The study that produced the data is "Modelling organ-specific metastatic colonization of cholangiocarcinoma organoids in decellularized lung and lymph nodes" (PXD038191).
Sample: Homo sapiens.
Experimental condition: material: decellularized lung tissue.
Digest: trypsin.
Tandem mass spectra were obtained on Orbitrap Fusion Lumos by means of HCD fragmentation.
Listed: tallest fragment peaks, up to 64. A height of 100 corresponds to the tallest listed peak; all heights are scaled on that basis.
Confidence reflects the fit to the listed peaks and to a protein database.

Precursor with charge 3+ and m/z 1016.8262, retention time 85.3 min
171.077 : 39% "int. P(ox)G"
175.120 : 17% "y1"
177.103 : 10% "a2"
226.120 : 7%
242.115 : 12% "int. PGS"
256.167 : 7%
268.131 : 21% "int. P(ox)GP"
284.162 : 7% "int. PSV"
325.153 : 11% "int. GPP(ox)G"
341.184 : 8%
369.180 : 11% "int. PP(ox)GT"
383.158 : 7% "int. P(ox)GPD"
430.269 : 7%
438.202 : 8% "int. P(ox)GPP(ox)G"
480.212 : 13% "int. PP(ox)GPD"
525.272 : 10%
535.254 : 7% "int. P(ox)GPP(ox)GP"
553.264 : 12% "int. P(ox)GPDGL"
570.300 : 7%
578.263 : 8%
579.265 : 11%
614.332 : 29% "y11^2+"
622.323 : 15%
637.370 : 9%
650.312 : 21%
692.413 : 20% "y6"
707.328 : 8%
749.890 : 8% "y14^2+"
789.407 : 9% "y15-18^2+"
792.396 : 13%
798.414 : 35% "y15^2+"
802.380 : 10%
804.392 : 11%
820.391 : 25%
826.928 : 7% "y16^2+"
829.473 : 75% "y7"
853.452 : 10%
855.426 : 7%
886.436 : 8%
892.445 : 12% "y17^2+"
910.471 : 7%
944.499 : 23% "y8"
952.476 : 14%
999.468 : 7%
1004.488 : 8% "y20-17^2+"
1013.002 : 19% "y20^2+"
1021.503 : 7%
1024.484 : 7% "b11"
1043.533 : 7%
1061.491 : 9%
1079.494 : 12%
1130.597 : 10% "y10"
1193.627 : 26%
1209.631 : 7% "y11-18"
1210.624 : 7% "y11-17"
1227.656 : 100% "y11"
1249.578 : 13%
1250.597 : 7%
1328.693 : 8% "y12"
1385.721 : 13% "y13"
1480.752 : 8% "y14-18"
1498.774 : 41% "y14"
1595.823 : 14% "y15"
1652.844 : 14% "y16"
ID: GFP(ox)GPP(ox)GPDGLPGSMGPP(ox)GTPSVDHGFLVTR
Posterior probability: 30%
Other candidates: something unlisted (70%)
Neutral mass: 3047.457 Da